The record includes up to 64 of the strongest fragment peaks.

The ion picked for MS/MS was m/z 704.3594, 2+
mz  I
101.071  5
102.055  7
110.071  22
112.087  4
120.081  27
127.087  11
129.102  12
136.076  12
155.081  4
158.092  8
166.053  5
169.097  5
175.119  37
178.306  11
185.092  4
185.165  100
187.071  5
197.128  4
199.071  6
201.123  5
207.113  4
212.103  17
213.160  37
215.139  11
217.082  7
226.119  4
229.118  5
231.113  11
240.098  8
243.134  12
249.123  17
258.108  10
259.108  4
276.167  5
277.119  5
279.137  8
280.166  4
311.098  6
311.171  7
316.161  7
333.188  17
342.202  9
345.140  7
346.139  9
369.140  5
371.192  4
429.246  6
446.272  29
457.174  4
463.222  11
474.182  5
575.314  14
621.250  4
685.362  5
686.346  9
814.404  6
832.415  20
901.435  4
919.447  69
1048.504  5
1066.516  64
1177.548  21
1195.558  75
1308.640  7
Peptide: VIEFSEQELGTR [0.99]
Chemical formula: C61H98N16O22
Calculated mass: 1406.7042 Da
Share of listed intensity explained: 78%
Cleavages seen: 10 of 11
Species: Scylla paramamosain
Precursor neutral mass: 1406.704 Da
Order not fixed by the main ion series: E6-Q7
Peaks accounted for: 101.07 -> Q immonium, 102.06 -> E immonium, 112.09 -> R-NH3 immonium, 120.08 -> F immonium, 158.09 -> y1-NH3, 175.12 -> y1, 185.17 -> a2, 199.07 -> int SE-H2O, 213.16 -> b2, 215.14 -> int IE-CO, 217.08 -> int SE, 240.10 -> int EQ-H2O, 243.13 -> int IE, 249.12 -> int EF-CO, 258.11 -> int EQ, 259.11 -> int EF-H2O, 276.17 -> y2, 277.12 -> int EF, 316.16 -> y3-NH3, 333.19 -> y3, 342.20 -> b3, 345.14 -> int SEQ, 371.19 -> int QEL, 429.25 -> y4-NH3, 446.27 -> y4, 474.18 -> int SEQE, 575.31 -> y5, 685.36 -> y6-H2O, 686.35 -> y6-NH3, 814.40 -> y7-H2O, 832.42 -> y7, 901.44 -> y8-H2O, 919.45 -> y8, 1048.50 -> y9-H2O, 1066.52 -> y9, 1177.55 -> y10-H2O, 1195.56 -> y10, 1308.64 -> y11

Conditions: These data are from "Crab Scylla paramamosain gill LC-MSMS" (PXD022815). Taxonomy: Scylla paramamosain. The digest was prepared with trypsin. Recorded with HCD fragmentation (instrument: Orbitrap Fusion Lumos).